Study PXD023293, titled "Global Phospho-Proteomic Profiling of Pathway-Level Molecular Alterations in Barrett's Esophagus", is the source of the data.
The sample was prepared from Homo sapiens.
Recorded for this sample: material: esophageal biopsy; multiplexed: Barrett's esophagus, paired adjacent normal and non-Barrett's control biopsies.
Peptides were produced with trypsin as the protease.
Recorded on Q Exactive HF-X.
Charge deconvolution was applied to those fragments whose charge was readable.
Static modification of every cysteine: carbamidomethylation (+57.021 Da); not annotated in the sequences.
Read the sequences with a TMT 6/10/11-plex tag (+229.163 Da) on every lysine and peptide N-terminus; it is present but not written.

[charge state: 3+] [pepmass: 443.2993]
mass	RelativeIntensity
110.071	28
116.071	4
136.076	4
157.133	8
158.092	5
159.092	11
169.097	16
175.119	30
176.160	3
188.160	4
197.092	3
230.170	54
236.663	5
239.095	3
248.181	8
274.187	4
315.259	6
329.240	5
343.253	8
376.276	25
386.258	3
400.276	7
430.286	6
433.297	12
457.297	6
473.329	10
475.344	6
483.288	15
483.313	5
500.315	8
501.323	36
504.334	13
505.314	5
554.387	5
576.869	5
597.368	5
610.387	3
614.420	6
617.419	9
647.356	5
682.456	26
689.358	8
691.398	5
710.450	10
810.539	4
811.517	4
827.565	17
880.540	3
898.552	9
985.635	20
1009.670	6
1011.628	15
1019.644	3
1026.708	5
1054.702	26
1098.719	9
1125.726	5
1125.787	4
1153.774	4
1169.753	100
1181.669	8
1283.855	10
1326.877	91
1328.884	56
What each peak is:
175.119: y1+ +R
274.187: y2+ +V
827.565: y5+ +PVK
985.635: y7+ +GT
343.253: b1+ +I
400.276: b2+ +G
501.323: b3+ +T
1054.702: b6+ +PVK
1153.774: b7+ +V
158.092: y1-NH3+
614.420: y3-NH3+
810.539: y5-NH3+
483.313: b3-H2O+
315.259: a1+
473.329: a3+
1026.708: a6+
554.387: internal PVK
230.170: cleaved tag
First choice: IGTPVKVR
ID confidence: high
Also possible: none close
Mods: only the fixed ones | Theoretical neutral mass: 1326.8753 Da | Precursor error: +0.6 ppm | Explained intensity: 29% | Bonds covered: 5 of 7 | Taxon: Homo sapiens | Neutral mass: 1326.876 Da